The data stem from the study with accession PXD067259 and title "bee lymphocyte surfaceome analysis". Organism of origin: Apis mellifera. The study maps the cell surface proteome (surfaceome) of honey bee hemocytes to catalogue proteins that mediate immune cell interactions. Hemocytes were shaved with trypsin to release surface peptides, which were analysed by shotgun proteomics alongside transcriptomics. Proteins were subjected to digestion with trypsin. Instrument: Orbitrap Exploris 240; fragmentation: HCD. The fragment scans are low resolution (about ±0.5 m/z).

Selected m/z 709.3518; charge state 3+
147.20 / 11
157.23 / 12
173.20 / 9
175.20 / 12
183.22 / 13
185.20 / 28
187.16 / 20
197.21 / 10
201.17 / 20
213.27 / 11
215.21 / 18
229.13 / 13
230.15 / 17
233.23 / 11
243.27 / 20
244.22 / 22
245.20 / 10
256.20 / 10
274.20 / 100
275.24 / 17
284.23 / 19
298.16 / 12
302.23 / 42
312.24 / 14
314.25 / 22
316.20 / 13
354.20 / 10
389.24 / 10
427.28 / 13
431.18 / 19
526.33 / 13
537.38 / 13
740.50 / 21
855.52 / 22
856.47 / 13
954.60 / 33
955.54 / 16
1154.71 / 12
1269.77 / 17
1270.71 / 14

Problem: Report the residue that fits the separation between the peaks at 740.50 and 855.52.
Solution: The observed gap, 115.02, agrees with the residue mass of aspartate (D), 115.03.

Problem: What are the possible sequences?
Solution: DWEALEIDSIVDTIHDVR (near certain)

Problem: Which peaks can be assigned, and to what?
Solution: y1 175.20, y3 389.24, y4 526.33, y6 740.50, y7 855.52, y8 954.60, y10 1154.71, y11 1269.77, b2 302.23, b3 431.18, y1-H2O 157.23, y2-H2O 256.20, b2-H2O 284.23, y2 or a2 274.20, y7 13C 856.47, y8 13C 955.54, y11 13C 1270.71

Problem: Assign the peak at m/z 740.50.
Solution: Identity of m/z 740.50: y6 - the last 6 residues (TIHDVR), charge 1+.

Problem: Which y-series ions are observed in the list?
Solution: y1, y3, y4, y6, y7, y8, y10 and y11.

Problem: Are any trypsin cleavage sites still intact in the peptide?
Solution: The peptide contains none.

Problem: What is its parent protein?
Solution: glutathione transferase (LOC552283, A0A7M7L0F8), residues 310 to 327.